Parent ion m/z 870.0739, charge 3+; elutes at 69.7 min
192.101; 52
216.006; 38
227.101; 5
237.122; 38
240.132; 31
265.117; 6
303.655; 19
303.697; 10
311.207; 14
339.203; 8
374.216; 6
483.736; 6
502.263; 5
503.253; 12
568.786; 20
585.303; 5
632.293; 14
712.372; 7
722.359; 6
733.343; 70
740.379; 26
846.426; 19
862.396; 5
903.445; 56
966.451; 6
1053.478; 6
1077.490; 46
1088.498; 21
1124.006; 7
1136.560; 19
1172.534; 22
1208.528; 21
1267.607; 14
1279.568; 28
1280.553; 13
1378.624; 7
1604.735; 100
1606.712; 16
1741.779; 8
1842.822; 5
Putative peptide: YTPAAVYTHPEVAMC[Propionamide]GITEEQAR
Estimated confidence: fairly high
Could also be: nothing close
Mods: propionamide on C15
Formula: C113H174N30O37S2
Calculated monoisotopic mass: 2607.2098 Da
Precursor error: -3.8 ppm
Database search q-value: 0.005
From protein: Dihydrolipoyl dehydrogenase (lpdA, A0AAX1K1Q3)
Observed mass: 2607.200 Da
Residues whose order the peaks leave open: Y1-T2, A5-Y7, P10-E11, Q21-R23
Identified fragments: 227.101 int PE; 237.122 a2; 240.132 int PAA; 265.117 b2; 339.203 int PAAV; 374.216 y3; 502.263 int PAAVY; 503.253 y4; 585.303 b6-H2O; 632.293 y5; 733.343 y6; 846.426 y7; 862.396 y15-H2O^2; 903.445 y8; 1053.478 b19^2; 1077.490 y9; 1088.498 y19^2; 1124.006 y20^2; 1172.534 y21^2; 1208.528 y10; 1279.568 y11; 1378.624 y12; 1604.735 y14; 1741.779 y15; 1842.822 y16

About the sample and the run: The sample derives from Streptococcus mutans serotype C. Sample details: material: cytoplasmic membrane; medium: Terleckyj defined medium; genotype: wild type. Digest: trypsin. Instrument | Q Exactive HF.